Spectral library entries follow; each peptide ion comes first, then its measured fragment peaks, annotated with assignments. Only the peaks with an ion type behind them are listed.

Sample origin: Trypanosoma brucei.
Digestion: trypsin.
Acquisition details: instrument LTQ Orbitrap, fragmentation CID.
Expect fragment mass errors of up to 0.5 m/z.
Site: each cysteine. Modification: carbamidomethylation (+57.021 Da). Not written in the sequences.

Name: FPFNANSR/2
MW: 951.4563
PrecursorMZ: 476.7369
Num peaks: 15
217.15 97 a2
262.17 108 y2
354.87 59 y6^2+
359.24 30 y3-NH3
376.23 70 y3
377.21 16 y3 iso1
392.31 23 b3
403.41 999 y7^2+
447.21 130 y4
448.23 37 y4 iso1
467.88 363 precursor-H2O^2+
561.34 167 y5
708.38 331 y6
709.42 161 y6 iso1
805.37 62 y7
Chance of being right: 99%

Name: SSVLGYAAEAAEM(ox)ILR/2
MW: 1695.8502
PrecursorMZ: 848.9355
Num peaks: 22
288.40 357 y2
401.28 282 y3
548.45 942 y4
549.37 316 y4 iso1
677.42 999 y5
712.75 542 y13^2+
748.40 899 y6
749.56 442 y6 iso1
762.14 364 y14^2+
819.45 896 y7
931.52 372 b10-H2O or y8-NH3
948.51 478 y8
949.30 500 b10
1019.32 869 y9
1090.47 769 y10
1149.60 729 b12
1150.58 232 b12 iso1
1253.66 318 y11
1296.44 367 b13
1297.31 274 b13 iso1
1409.56 347 b14
1410.61 285 b14 iso1
Chance of being right: 99%

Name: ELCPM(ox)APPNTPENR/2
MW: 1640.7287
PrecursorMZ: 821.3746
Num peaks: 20
385.16 60 b3-H2O
462.76 38 y8^2+
472.21 33 a4
515.38 405 y4
611.54 125 y11-H2O^2+
620.32 825 y11^2+
629.33 147 b5-H2O
700.30 347 b6-H2O or y12^2+
718.25 131 b6
907.54 60 y8-NH3
908.59 37 y8-NH3 iso1
924.37 999 y8
925.47 283 y8 iso1
995.64 195 y9
1109.44 83 b10-H2O
1127.33 188 b10
1128.24 51 b10 iso1
1142.69 32 y10
1239.58 336 y11
1240.59 132 y11 iso1
Chance of being right: 99%

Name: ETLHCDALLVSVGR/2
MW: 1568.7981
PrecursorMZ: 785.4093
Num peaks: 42
232.19 56 y2
331.36 52 y3
418.28 812 y4
419.30 74 y4 iso1
463.24 177 b4-H2O
464.39 48 b4-H2O iso1
481.37 63 b4
517.33 340 y5
518.46 64 y5 iso1
613.97 999 y11^2+
623.25 127 b5-H2O
630.46 415 y6
631.57 73 y6 iso1
641.41 76 b5
670.52 274 y12^2+
720.93 81 y13^2+
738.27 234 b6-H2O
739.18 37 b6-H2O iso1
743.52 205 y7
744.45 37 y7 iso1
756.39 50 b6
776.46 478 precursor-H2O^2+
809.30 142 b7-H2O
810.42 57 b7-H2O iso1
814.51 279 y8
815.67 61 y8 iso1
827.38 40 b7
922.39 274 b8-H2O
923.27 107 b8-H2O iso1
929.55 430 y9
930.62 109 y9 iso1
1053.63 123 b9
1054.57 36 b9 iso1
1089.57 823 y10
1090.55 262 y10 iso1
1134.53 718 b10-H2O
1135.51 192 b10-H2O iso1
1152.54 248 b10
1153.60 103 b10 iso1
1226.52 97 y11
1227.70 34 y11 iso1
1320.74 43 b12-H2O
Chance of being right: 99%